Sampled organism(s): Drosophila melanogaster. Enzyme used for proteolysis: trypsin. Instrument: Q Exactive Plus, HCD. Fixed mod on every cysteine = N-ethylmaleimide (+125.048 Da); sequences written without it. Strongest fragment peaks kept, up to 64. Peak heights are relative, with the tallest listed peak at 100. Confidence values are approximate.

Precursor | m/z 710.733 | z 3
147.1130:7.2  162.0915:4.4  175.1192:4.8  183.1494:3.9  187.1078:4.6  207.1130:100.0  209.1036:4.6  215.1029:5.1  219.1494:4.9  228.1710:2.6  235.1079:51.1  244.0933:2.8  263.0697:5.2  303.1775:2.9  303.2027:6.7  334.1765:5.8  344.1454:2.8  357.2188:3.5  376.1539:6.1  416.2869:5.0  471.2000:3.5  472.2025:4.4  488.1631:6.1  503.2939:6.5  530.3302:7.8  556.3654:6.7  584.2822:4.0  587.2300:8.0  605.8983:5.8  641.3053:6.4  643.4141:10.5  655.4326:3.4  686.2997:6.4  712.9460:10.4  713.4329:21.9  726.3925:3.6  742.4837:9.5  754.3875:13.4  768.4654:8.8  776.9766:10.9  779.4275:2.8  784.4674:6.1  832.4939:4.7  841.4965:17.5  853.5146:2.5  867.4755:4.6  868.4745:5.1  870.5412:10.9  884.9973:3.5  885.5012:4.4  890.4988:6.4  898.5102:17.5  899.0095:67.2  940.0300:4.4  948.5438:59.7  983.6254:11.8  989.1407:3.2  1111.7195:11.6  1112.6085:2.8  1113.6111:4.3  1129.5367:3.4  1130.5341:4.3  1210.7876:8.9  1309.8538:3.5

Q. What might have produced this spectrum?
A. SFVDEQDVVKLQVLNLGVK
Reliability: almost certain

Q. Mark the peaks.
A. 147.1130 y1, 187.1078 VD-28 internal, 207.1130 a2, 215.1029 VD internal, 228.1710 y2-18, 235.1079 b2, 244.0933 QD internal, 303.2027 y3, 334.1765 b3, 344.1454 VDE internal, 416.2869 y4, 472.2025 VDEQ internal, 488.1631 DEQD internal, 530.3302 y5, 556.3654 y10^2+, 605.8983 y11^2+, 643.4141 y6, 655.4326 y12^2+, 712.9460 y13^2+, 742.4837 y7, 768.4654 y14-17^2+, 776.9766 y14^2+, 832.4939 y15-18^2+, 841.4965 y15^2+, 853.5146 y8-17, 870.5412 y8, 890.4988 y16-17^2+, 899.0095 y16^2+, 940.0300 y17-17^2+, 948.5438 y17^2+, 983.6254 y9, 1111.7195 y10, 1130.5341 b10-17, 1210.7876 y11, 1309.8538 y12